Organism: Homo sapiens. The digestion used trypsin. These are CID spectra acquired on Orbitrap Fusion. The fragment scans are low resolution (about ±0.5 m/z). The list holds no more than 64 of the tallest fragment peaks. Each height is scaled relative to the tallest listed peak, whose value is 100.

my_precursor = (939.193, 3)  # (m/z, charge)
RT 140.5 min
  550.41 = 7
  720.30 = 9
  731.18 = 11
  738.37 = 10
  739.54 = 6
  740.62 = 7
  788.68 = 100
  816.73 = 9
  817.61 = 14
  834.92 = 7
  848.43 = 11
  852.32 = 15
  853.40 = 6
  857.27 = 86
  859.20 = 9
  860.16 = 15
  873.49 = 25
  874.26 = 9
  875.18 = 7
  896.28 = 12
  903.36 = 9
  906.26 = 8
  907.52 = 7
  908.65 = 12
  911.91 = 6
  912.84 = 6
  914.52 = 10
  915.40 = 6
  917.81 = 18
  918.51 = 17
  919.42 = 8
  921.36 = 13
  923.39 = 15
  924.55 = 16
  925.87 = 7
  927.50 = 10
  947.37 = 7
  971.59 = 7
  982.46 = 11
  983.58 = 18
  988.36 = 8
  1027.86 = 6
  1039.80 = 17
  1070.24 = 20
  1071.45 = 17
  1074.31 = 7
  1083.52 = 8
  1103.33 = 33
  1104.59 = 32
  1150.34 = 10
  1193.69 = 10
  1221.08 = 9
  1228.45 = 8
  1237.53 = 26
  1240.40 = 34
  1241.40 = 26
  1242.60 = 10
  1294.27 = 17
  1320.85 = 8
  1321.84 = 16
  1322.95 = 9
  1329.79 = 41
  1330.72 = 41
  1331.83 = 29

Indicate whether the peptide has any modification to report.
Reportable modification: yes; a TMT 6/10/11-plex tag on the N-terminus, a TMT 6/10/11-plex tag on K10 and a TMT 6/10/11-plex tag on K21.

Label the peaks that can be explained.
y5 738.37
y6 +N 852.32
y7 +A 923.39
y8 +F 1070.24
y10 +GI 1240.40
y13²⁺ +DK[TMT6plex]D 914.52
y18²⁺ 1150.34
y19²⁺ +S 1193.69
b8 988.36
b9 +D 1103.33
b10²⁺ +K[TMT6plex] 731.18
b11²⁺ +D 788.68
b12²⁺ +G 816.73
b13²⁺ +I 873.49
b15²⁺ +FA 982.46
b16²⁺ +N 1039.80
y7-NH3 906.26
y12²⁺ or b7-H2O 857.27
y6+i 853.40
y10+i 1241.40

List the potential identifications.
[TMT6plex]-LSSGTSLLDK[TMT6plex]DGIFANSTSSK[TMT6plex] 99%

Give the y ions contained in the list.
y5, y6, y7, y8, y10, y13, y18 and y19.

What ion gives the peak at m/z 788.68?
The peak at m/z 788.68 is assigned to b11²⁺, which represents the first 11 residues (LSSGTSLLDKD), charge 2+.